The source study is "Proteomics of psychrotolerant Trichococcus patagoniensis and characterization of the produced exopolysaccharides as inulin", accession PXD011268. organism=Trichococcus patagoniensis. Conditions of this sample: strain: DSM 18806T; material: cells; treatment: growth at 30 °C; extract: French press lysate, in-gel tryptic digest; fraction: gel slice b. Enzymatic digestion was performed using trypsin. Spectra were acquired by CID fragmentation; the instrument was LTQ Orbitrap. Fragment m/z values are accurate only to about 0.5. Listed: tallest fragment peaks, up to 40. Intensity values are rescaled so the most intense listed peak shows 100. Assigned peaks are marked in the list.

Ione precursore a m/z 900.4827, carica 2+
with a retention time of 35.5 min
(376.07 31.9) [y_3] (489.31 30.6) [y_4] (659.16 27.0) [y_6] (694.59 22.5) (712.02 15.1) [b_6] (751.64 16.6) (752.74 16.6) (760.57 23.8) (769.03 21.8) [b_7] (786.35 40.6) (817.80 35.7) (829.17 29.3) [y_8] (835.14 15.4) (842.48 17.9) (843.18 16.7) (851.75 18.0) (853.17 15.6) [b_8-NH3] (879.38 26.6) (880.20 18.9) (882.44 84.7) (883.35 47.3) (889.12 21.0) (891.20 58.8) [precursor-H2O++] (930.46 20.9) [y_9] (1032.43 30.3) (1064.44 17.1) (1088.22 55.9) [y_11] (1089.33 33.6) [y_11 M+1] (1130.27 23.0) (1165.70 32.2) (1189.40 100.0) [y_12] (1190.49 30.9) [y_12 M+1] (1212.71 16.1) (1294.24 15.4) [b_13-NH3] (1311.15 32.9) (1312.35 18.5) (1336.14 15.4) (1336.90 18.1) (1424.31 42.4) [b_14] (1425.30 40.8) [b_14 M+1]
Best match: YVSNFTGTTGLAVITQK [99%]
Chemical formula: C81H130N20O26; Theoretical neutral mass: 1798.9465 Da; Mass error: +2.4 ppm; Share of listed intensity explained: 48%; Backbone bonds with an ion: 8 of 16; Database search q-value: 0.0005; Source protein: Xaa-Pro aminopeptidase (C8U37_10998, A0A2T5IKI3); Residues: 29-45; Taxon: Trichococcus patagoniensis; Measured neutral mass: 1798.951 Da; Stretches of unproven order: Y1-F5, G10-L11, A12-V13, T15-K17